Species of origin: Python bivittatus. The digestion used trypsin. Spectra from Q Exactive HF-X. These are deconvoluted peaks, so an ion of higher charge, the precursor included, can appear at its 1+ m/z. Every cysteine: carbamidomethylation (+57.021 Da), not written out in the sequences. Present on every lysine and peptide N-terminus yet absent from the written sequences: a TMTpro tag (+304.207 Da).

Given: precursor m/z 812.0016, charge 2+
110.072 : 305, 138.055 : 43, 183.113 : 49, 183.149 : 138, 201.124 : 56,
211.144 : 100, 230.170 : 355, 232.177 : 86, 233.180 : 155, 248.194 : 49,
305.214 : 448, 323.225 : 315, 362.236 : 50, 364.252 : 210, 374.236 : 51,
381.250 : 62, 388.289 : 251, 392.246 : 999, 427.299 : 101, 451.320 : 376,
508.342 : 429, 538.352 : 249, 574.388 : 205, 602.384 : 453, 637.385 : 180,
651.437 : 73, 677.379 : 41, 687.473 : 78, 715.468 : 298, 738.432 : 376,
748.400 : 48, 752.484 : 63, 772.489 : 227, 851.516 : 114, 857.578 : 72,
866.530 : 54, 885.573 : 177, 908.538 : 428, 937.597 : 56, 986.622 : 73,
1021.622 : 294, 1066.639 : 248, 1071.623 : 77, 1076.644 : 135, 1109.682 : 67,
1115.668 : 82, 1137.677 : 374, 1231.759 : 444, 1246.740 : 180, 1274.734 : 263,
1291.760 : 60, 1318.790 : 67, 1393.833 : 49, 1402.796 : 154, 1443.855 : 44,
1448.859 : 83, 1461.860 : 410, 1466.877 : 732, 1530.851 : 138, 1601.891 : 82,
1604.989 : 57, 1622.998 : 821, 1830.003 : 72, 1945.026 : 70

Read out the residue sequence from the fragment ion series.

Since the precursor at m/z 812.0016 has charge 2+, its neutral mass is 1621.989 Da.

With water plus a proton (19.018) as the starting point, the y ladder from the C-terminus reads:
y1 451.320: +432.302 = K(+304.21)
y2 508.342: +57.022 = G
y3 637.385: +129.043 = E
y4 738.432: +101.047 = T
y5 851.516: +113.084 = L/I
y6 908.538: +57.022 = G
y7 1021.622: +113.084 = L/I
y9 1231.759: +210.137 = a mass that would fit L/I + P
Gap between the last y ion and the whole peptide (MH+): 391.24 = S with the terminal +304.21

b-ion ladder, read starting at the N-terminus, from a single proton (1.007):
b1 392.246: +391.239 = S with the terminal +304.21
b3 602.384: +210.138 = a mass that would fit L/I + P
b4 715.468: +113.084 = L/I
b5 772.489: +57.021 = G
b6 885.573: +113.084 = L/I
b7 986.622: +101.049 = T
b8 1115.668: +129.046 = E
MH+ - H2O - last b ion: 489.32 = a mass that would fit G + K(+304.21)

Together the steps give S(210.138 Da)LGLTEGK, with each open stretch written as its mass. Each L may be isoleucine.

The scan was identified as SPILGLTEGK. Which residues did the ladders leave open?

The gap of 210.138 is PI, calculated 210.137.
Calculated mass 1621.990 Da; observed 1621.989 Da.

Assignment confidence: almost certain, 99%
Fragment assignments: 392.246 [b(1)], 1622.998 [precursor], 602.384 [b(3)], 305.214 [tag ion], 1231.759 [y(9)], 508.342 [y(2)], 908.538 [y(6)], 451.320 [y(1)], 738.432 [y(4)], 715.468 [b(4)], 1021.622 [y(7)], 772.489 [b(5)], 364.252 [a(1)], 574.388 [a(3)], 637.385 [y(3)], 885.573 [b(6)], 183.149 [int. PI-CO], 851.516 [y(5)], 211.144 [int. PI], 1115.668 [b(8)], 687.473 [a(4)], 986.622 [b(7)], 857.578 [a(6)], 381.250 [int. PILG]